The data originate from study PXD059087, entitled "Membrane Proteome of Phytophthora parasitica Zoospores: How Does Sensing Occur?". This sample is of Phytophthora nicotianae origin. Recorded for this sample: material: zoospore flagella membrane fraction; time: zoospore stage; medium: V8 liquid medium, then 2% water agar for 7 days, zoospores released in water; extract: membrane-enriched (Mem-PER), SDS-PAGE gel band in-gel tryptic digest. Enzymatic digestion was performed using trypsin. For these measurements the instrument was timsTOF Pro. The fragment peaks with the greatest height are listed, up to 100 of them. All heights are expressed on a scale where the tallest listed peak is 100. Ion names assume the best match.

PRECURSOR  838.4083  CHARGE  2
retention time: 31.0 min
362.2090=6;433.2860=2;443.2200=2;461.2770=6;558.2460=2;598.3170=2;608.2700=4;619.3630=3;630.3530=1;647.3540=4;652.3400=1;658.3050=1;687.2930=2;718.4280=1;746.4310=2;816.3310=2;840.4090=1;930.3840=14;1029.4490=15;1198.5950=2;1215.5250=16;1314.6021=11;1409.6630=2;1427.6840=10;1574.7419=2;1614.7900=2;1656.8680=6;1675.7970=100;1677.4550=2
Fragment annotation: y3 = 443.2200 | y4 = 558.2460 | y5 = 687.2930 | y6 = 816.3310 | y7 = 930.3840 | y8 = 1029.4490 | y9 = 1215.5250 | y9++ = 608.2700 | y10 = 1314.6021 | y11 = 1427.6840 | y12 = 1574.7419 | b3 = 362.2090 | b4 = 461.2770 | b5 = 647.3540 | b6 = 746.4310 | y11-H2O = 1409.6630 | a4 = 433.2860 | a5 = 619.3630 | a6 = 718.4280 | p = 1675.7970
Putative IDs:
  TFLVWVNEEDHMR (very strong, 99%)
Modified residues: none; Calculated monoisotopic mass: 1674.7824 Da; Precursor mass error: +11.7 ppm; Bonds covered: 10 of 12; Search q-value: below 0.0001; Stretches of unproven order: H11-R13